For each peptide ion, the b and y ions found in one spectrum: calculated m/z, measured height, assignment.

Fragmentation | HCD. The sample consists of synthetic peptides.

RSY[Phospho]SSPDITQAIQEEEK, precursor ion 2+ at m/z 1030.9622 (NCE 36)
147.11	210	y1+
276.16	190	y2+
405.20	170	y3+
493.70	100	b8++
534.24	260	y4+
544.23	190	b9++
574.20	30	b4+
608.26	40	b10++
643.77	220	b11++
661.23	190	b5+
662.30	250	y5+
775.38	170	y6+
846.42	140	y7+
873.31	999	b7+
974.48	30	y8+
986.40	390	b8+
1075.53	100	y9+
1087.45	50	b9+
1215.50	160	b10+
1286.54	260	b11+
1399.63	230	b12+

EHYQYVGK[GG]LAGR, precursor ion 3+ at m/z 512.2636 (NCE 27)
175.12	60	y1+
208.63	10	y4++
232.14	180	y2+
267.11	200	b2+
303.18	509	y3+
329.70	220	y5++
358.21	270	y6++
361.15	30	b5++
407.75	100	y7++
410.68	30	b6++
416.26	719	y4+
430.17	80	b3+
489.28	50	y8++
553.31	20	y9++
558.23	270	b4+
560.26	50	b8++
616.81	20	b9++
634.84	130	y10++
658.40	140	y5+
715.42	999	y6+
721.29	490	b5+
814.49	100	y7+
820.36	190	b6+
877.38	90	b7+
977.55	70	y8+
1119.52	20	b8+

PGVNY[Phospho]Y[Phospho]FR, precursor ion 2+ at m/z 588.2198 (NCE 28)
155.08	619	b2+
175.12	360	y1+
254.15	260	b3+
461.65	180	y5++
511.18	150	y6++
565.22	200	y3+
808.25	270	y4+
922.29	889	y5+
1021.36	260	y6+
1078.38	999	y7+

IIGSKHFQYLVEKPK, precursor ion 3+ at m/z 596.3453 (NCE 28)
147.11	20	y1+
227.18	120	b2+
244.17	90	y2+
372.26	30	y3+
456.26	30	b8++
501.30	30	y4+
537.79	50	b9++
576.33	20	y9++
594.33	40	b10++
600.37	80	y5+
643.87	10	b11++
644.86	80	y10++
708.39	20	b12++
708.90	20	y11++
713.46	50	y6+
752.42	30	y12++
772.44	90	b13++
780.93	999	y13++
837.47	200	y14++
876.52	60	y7+
1004.58	20	y8+
1151.65	20	y9+
1288.70	20	y10+

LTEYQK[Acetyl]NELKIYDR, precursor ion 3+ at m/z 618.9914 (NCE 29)
175.12	120	y1+
215.14	210	b2+
290.15	50	y2+
344.18	30	b3+
347.70	20	y5++
404.24	30	y6++
453.21	170	y3+
468.76	20	y7++
507.24	10	b4+
525.78	110	y8++
566.29	190	y4+
581.29	50	b9++
610.84	330	y9++
674.86	320	y10++
694.39	120	y5+
756.40	899	y11++
807.47	80	y6+
820.92	999	y12++
871.44	679	y13++
936.51	50	y7+
1050.56	130	y8+
1220.66	100	y9+
1289.67	10	b10+
1348.72	20	y10+

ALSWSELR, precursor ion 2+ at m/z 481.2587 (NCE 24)
175.12	20	y1+
185.13	300	b2+
272.16	90	b3+
288.20	50	y2+
345.68	30	y5++
389.20	90	y6++
417.25	40	y3+
445.74	30	y7++
504.28	340	y4+
690.36	230	y5+
777.39	999	y6+
890.47	10	y7+

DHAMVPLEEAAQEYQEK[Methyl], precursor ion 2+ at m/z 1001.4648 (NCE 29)
253.09	200	b2+
324.13	370	b3+
455.17	490	b4+
554.24	589	b5+
581.29	60	y4+
710.34	20	y5+
724.85	20	y12++
838.39	20	y6+
909.43	10	y7+
943.95	20	y16++
980.47	50	y8+
1109.51	60	y9+
1238.55	20	y10+
1351.64	20	y11+
1448.69	999	y12+
1547.76	90	y13+
1678.80	60	y14+
1749.84	50	y15+

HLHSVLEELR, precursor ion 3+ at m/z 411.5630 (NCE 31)
175.12	230	y1+
194.61	140	b3++
238.12	310	b4++
251.15	220	b2+
287.66	100	b5++
288.20	430	y2+
330.19	40	y5++
344.20	20	b6++
388.21	180	b3+
408.72	30	b7++
417.25	310	y3+
475.24	240	b4+
546.29	869	y4+
574.31	140	b5+
659.37	999	y5+
687.39	30	b6+
758.44	90	y6+
845.47	40	y7+

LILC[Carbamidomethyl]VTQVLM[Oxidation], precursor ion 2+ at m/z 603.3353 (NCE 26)
166.05	999	y1+
227.18	190	b2+
279.14	639	y2+
340.26	60	b3+
378.21	140	y3+
500.29	50	b4+
506.26	80	y4+
599.36	110	b5+
607.31	200	y5+
700.41	70	b6+
706.38	40	y6+
828.46	240	b7+
866.41	90	y7+
927.53	549	b8+
979.50	90	y8+
1040.62	200	b9+

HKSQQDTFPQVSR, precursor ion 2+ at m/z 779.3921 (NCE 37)
175.12	100	y1+
262.15	70	y2+
266.16	430	b2+
353.19	20	b3+
361.22	30	y3+
586.33	340	y5+
609.31	20	b5+
710.86	200	y12++
724.34	60	b6+
733.40	110	y6+
834.45	509	y7+
949.47	210	y8+
972.45	60	b8+
1077.53	160	y9+
1205.59	150	y10+
1292.62	999	y11+
1420.72	70	y12+